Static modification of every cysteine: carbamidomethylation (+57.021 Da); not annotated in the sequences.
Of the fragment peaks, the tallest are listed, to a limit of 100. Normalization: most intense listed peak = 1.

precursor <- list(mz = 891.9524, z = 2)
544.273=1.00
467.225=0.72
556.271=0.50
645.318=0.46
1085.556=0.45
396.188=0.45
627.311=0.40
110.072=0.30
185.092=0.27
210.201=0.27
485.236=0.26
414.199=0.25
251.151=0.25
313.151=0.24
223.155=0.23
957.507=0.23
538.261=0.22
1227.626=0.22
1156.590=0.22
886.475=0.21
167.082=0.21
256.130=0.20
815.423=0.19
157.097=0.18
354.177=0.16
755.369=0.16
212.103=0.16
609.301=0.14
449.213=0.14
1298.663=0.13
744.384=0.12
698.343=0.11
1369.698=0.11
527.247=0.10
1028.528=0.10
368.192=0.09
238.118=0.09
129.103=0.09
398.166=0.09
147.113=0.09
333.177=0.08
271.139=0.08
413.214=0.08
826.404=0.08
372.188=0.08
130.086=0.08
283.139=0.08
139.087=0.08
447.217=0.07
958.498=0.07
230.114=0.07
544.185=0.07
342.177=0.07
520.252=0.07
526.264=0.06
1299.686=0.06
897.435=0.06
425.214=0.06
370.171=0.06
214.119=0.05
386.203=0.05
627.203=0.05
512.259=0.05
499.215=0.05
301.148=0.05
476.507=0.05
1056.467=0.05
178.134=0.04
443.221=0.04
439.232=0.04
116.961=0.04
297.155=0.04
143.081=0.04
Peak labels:
y1+ 147.113
y3+ 333.177
y4+ 447.217
y5+ 544.273
y6+ 645.318
y7+ 744.384
y8+ 815.423
y9+ 886.475
y10+ 957.507
y11+ 1028.528
y12+ 1085.556
y13+ 1156.590
y14+ 1227.626
y15+ 1298.663
y16+ 1369.698
b2+ 185.092
b3+ 256.130
b4+ 313.151
b5+ 414.199
b6+ 485.236
b7+ 556.271
b8+ 627.311
b9+ 698.343
b10+ 755.369
b11+ 826.404
b12+ 897.435
y1-H2O+ 129.103
y1-NH3+ 130.086
y5-H2O+ 526.264
y5-NH3+ 527.247
b2-H2O+ 167.082
b3-H2O+ 238.118
b5-H2O+ 396.188
b6-H2O+ 467.225
b7-H2O+ 538.261
b8-H2O+ 609.301
a2+ 157.097
a5+ 386.203
internal AA 143.081
internal PN 212.103
internal AAA 214.119
internal AGT 230.114
internal AAAG 271.139
internal AAGT 301.148
internal TPNG 370.171
internal PNGE 398.166
Best match: (+42.01)-AAAGTAAAAGAAAAVTPNGEK (confidence 85%)
Calculated mass: 1781.8908 Da
Matched intensity: 78%
Backbone bonds with an ion: 18 of 20
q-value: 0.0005
Organism: Cupriavidus necator
Precursor neutral mass: 1781.890 Da
Residues whose order the peaks leave open: A1-A2, G19-E20

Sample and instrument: The sample comes from Cupriavidus necator H16. Sample conditions: strain: Re2058/pCB113 (derived from H16); material: promoter pull-down eluate from crude protein extract; medium: mineral salts medium with canola oil and urea; treatment: promoter DNA pull-down. Digestion protease: trypsin. MS instrument: Q Exactive HF. Note that fragments of known charge are reported as if singly charged.